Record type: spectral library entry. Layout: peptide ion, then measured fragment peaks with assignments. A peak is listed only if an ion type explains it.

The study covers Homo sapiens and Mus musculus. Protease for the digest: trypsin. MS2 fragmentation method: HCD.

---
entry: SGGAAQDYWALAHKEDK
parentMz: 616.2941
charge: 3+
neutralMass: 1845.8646
mz: [110.071,117.066,129.102,130.086,136.076,145.061,147.113,159.092,202.082,245.126,273.121,656.334,727.370,743.848,752.371,787.876,840.446,911.493,1097.565]
intensity: [0.385,0.204,0.850,0.448,0.416,0.359,1.000,0.143,0.493,0.143,0.127,0.196,0.232,0.109,0.159,0.252,0.214,0.273,0.148]
assignment: ["immonium H","a2","y1-H2O","y1-NH3","immonium Y","b2","y1","immonium W","b3","a4","b4","y5","y6","y12-NH3 2+","y12 2+","y13 2+","y7","y8","y9"]
Assignment confidence: almost certain, 99%

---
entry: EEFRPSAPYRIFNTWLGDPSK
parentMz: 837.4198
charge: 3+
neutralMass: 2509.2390
mz: [120.081,129.102,130.086,136.076,147.113,157.098,159.092,185.092,216.134,234.145,313.188,331.198,503.248,562.264,616.332,617.314,751.394,804.399,817.370,831.425,831.743,854.927,882.953,926.464,947.963,975.000,1004.521,1033.018,1081.521,1082.008,1090.537,1173.587,1182.580]
intensity: [0.025,0.088,0.040,0.028,0.120,0.019,0.022,0.039,0.019,0.069,0.045,0.508,0.022,0.036,0.021,0.015,0.064,0.016,0.013,0.065,0.087,0.033,0.016,0.015,0.064,0.068,0.058,0.057,0.049,0.051,1.000,0.016,0.041]
assignment: ["immonium F","y1-H2O","y1-NH3","immonium Y","y1","y3-H2O 2+","immonium W","int. PS","y2-H2O","y2","y3-H2O","y3","y5","b4","y6","b10 2+","y19 3+","b13 2+","b7","p-H2O 3+","p-NH3 3+","b14 2+","y15 2+","y16 2+","b15 2+","y17 2+","b16 2+","b17 2+","b18-H2O 2+","b18-NH3 2+","b18 2+","b20-H2O 2+","b20 2+"]
Assignment confidence: almost certain, 99%

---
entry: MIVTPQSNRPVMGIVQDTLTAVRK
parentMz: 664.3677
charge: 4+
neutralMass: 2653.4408
mz: [129.102,130.087,143.119,147.113,169.135,171.114,173.129,183.114,185.164,187.144,197.130,200.141,201.123,213.162,215.139,217.137,226.118,228.134,244.096,245.131,344.203,473.324,507.296,516.301,565.834,574.368,687.462,737.407,771.089,788.505,804.128,812.432,886.486,903.525,984.528,993.055,1014.570,1031.587,1057.082,1097.115,1105.611,1130.655]
intensity: [0.338,0.072,0.050,0.176,0.044,0.055,0.216,0.045,0.086,0.296,0.047,0.047,0.299,0.071,0.095,1.000,0.090,0.091,0.059,0.405,0.056,0.070,0.051,0.067,0.069,0.202,0.089,0.611,0.202,0.168,0.055,0.063,0.050,0.305,0.049,0.176,0.068,0.330,0.113,0.048,0.415,0.124]
assignment: ["y1-H2O","y1-NH3","int. GI-CO","y1","int. PV-CO","int. GI","int. VT-CO","int. VT-H2O","int. IV-CO","int. TL-CO","int. PV","int. VQ-CO","int. VT","int. IV","int. TL","a2","int. PQ","int. VQ","int. QD","b2","b3","y4","y9-H2O 2+","y9 2+","y10 2+","y5","y6","y20 3+","y21 3+","y7","y22 3+","b15 2+","y8-NH3","y8","y18-NH3 2+","y18 2+","y9-NH3","y9","y19 2+","y20-NH3 2+","y20 2+","y10"]
Assignment confidence: almost certain, 99%